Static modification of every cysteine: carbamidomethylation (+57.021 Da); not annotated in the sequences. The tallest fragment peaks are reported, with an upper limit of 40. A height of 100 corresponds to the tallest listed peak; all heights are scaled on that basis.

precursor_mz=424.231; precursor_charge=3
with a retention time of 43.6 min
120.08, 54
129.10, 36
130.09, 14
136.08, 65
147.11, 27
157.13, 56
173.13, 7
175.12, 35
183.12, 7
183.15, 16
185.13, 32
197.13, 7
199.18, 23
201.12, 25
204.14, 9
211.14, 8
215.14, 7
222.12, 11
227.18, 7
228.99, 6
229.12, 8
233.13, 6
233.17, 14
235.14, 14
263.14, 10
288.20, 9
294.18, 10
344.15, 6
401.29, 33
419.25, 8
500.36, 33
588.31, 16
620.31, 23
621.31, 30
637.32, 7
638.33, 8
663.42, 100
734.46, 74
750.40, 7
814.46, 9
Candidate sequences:
1. IDDIAQHFLAK (65%)
2. other (35%)
Matched peaks: 147.11 is y1+, 814.46 is y7+, 229.12 is b2+, 344.15 is b3+, 129.10 is y1-H2O+, 130.09 is y1-NH3+, 638.33 is b6-H2O+, 201.12 is a2+, 120.08 is immonium F

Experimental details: Sample conditions: organism: Metallosphaera javensis and Candidatus Micrarchaeota ARM-1; material: whole cells; treatment: co-culture with symbiont ARM-1. Protein digestion was performed with trypsin. The peptide ions were fragmented by HCD; the mass spectrometer was Orbitrap Exploris 480.